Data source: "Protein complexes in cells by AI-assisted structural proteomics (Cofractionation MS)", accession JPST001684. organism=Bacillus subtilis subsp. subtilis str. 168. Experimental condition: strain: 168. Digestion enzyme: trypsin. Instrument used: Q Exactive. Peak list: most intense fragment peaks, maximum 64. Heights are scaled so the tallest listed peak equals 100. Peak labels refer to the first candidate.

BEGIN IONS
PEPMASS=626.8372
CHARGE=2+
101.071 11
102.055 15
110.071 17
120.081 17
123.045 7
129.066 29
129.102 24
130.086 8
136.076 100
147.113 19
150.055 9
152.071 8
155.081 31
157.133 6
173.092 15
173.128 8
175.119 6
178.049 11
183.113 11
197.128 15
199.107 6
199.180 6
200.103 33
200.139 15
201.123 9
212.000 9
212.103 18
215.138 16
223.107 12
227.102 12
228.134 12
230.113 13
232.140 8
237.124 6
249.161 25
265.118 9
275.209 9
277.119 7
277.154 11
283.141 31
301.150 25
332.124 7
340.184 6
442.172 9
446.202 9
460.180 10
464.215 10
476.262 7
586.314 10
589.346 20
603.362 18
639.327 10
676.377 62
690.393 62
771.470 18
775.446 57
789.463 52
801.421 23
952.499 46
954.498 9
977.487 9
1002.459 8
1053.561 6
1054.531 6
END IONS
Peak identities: none made
Ranking: unassigned